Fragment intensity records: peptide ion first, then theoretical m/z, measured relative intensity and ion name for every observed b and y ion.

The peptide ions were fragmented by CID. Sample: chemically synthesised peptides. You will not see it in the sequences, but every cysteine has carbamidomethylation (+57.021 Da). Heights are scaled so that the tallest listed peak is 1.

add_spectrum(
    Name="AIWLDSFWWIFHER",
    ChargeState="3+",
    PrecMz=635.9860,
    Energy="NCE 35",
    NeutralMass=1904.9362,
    data=[(1307.632,0.001,"y9+"),(1205.578,0.001,"b9+"),(1073.532,0.001,"y7+"),(1019.499,0.001,"b8+"),(887.452,0.002,"y6+"),(861.415,1.000,"y12++"),(833.419,0.004,"b7+"),(801.898,0.001,"b12++"),(768.375,0.132,"y11++"),(711.833,0.139,"y10++"),(701.373,0.001,"y5+"),(686.351,0.002,"b6+"),(654.320,0.026,"y9++"),(610.804,0.003,"y8++"),(599.319,0.005,"b5+"),(588.289,0.002,"y4+"),(537.269,0.005,"y7++"),(484.292,0.020,"b4+"),(444.230,0.002,"y6++"),(441.220,0.001,"y3+"),(371.208,0.030,"b3+"),(351.190,0.001,"y5++"),(304.162,0.001,"y2+"),(221.114,0.001,"y3++"),(185.128,0.008,"b2+")]
)

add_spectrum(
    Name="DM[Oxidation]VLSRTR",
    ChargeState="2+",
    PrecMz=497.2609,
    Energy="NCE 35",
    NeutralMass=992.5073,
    data=[(878.488,0.002,"y7+"),(819.403,0.089,"b7+"),(731.452,0.032,"y6+"),(718.355,0.059,"b6+"),(632.384,0.066,"y5+"),(562.254,0.035,"b5+"),(519.300,0.054,"y4+"),(475.222,0.575,"b4+"),(439.747,1.000,"y7++"),(432.268,0.121,"y3+"),(410.205,0.040,"b7++"),(366.230,0.037,"y6++"),(362.138,0.048,"b3+"),(276.167,0.054,"y2+"),(263.070,0.034,"b2+"),(260.154,0.017,"y4++"),(175.119,0.133,"y1+")]
)

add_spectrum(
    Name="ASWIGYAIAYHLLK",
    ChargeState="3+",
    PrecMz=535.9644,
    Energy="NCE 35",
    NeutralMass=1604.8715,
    data=[(1346.689,0.002,"b12+"),(1261.730,0.001,"y11+"),(1148.646,0.001,"y10+"),(1096.546,0.001,"b10+"),(933.483,0.002,"b9+"),(928.561,0.012,"y8+"),(862.446,0.011,"b8+"),(857.524,0.007,"y7+"),(767.924,0.118,"y13++"),(749.362,0.014,"b7+"),(744.440,0.025,"y6+"),(730.390,0.015,"b13++"),(724.408,1.000,"y12++"),(678.325,0.021,"b6+"),(673.848,0.031,"b12++"),(673.403,0.031,"y5+"),(631.369,0.458,"y11++"),(617.306,0.022,"b11++"),(574.827,0.707,"y10++"),(546.316,0.051,"y9++"),(515.261,0.136,"b5+"),(464.784,0.089,"y8++"),(458.240,0.196,"b4+"),(429.266,0.043,"y7++"),(373.281,0.029,"y3+"),(372.724,0.020,"y6++"),(345.156,0.087,"b3+"),(337.205,0.007,"y5++"),(260.197,0.016,"y2+"),(187.144,0.012,"y3++"),(159.076,0.059,"b2+")]
)

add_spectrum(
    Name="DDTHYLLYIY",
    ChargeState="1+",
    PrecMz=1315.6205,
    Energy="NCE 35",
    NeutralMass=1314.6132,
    data=[(1200.594,0.007,"y9+"),(1134.547,1.000,"b9+"),(1085.567,0.069,"y8+"),(1021.463,0.892,"b8+"),(984.519,0.008,"y7+"),(858.399,0.440,"b7+"),(847.460,0.005,"y6+"),(745.315,0.205,"b6+"),(684.397,0.002,"y5+"),(632.231,0.110,"b5+"),(571.313,0.001,"y4+"),(469.168,0.019,"b4+")]
)

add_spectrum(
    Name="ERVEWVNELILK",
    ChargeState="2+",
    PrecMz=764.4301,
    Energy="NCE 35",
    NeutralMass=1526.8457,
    data=[(1398.810,0.013,"y11+"),(1381.747,0.462,"b11+"),(1268.663,0.981,"b10+"),(1242.709,0.100,"y10+"),(1155.579,0.763,"b9+"),(1143.641,0.051,"y9+"),(1042.495,0.663,"b8+"),(1014.598,0.292,"y8+"),(913.453,0.166,"b7+"),(828.519,0.074,"y7+"),(799.410,0.258,"b6+"),(729.451,0.149,"y6+"),(700.341,1.000,"b5+"),(699.909,1.000,"y11++"),(691.377,0.037,"b11++"),(634.835,0.054,"b10++"),(615.408,0.050,"y5+"),(578.293,0.204,"b9++"),(572.324,0.007,"y9++"),(521.751,0.347,"b8++"),(514.262,0.246,"b4+"),(507.803,0.055,"y8++"),(486.365,0.211,"y4+"),(457.230,0.039,"b7++"),(400.208,0.014,"b6++"),(385.219,0.035,"b3+"),(373.281,0.115,"y3+"),(365.229,0.002,"y6++"),(286.151,0.052,"b2+"),(260.197,0.223,"y2+")]
)

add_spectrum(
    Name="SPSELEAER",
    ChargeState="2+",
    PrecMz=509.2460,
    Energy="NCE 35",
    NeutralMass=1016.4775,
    data=[(930.453,0.030,"y8+"),(843.373,0.084,"b8+"),(833.400,0.767,"y7+"),(746.368,0.323,"y6+"),(714.330,0.035,"b7+"),(643.293,0.133,"b6+"),(617.325,1.000,"y5+"),(514.251,0.018,"b5+"),(504.241,0.335,"y4+"),(465.730,0.708,"y8++"),(417.204,0.166,"y7++"),(401.167,0.222,"b4+"),(375.199,0.338,"y3+"),(309.166,0.020,"y5++"),(304.162,0.086,"y2+"),(272.124,0.045,"b3+"),(185.092,0.228,"b2+"),(175.119,0.068,"y1+")]
)